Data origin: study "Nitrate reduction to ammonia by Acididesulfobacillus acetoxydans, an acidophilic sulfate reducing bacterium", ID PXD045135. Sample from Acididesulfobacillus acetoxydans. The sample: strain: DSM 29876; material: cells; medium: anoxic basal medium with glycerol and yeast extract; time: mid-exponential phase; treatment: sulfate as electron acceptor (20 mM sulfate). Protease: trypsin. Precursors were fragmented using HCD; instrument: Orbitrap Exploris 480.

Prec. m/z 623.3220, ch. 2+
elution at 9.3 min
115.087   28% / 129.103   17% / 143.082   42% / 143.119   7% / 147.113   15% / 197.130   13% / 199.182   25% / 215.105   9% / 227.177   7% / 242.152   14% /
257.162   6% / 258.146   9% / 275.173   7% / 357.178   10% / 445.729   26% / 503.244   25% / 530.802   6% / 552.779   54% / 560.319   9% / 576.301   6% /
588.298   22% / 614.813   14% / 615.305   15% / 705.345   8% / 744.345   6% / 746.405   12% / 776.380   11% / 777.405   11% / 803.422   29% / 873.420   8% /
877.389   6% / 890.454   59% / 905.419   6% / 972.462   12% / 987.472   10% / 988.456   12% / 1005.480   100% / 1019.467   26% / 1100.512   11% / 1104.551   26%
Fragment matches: 147.11 is y1 | 275.17 is y2 | 576.30 is y5 | 705.35 is y6 | 776.38 is y7 | 905.42 is y8 | 1019.47 is y9 | 227.18 is b2 | 129.10 is y1-H2O | 257.16 is y2-H2O | 258.15 is y2-NH3 | 199.18 is a2 | 614.81 is precursor-NH3++
Peptide matches:
1) IINEAETEAQK [99%]
Theoretical neutral mass: 1244.6248 Da
Mass error: +3.7 ppm
Matched intensity: 21%
Bond coverage: 7 of 10
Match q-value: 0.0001
Measured neutral mass: 1244.629 Da
Order not shown by the fragments: T7-A9
Further peaks fit a co-eluting peptide: AAVDSGWREQK (2+), giving 143.08 is b2 | 242.15 is b3 | 357.18 is b4 | 560.32 is y4 | 803.42 is y6 | 890.45 is y7 | 972.46 is b9 | 1005.48 is y8 | 1100.51 is b10 | 1104.55 is y9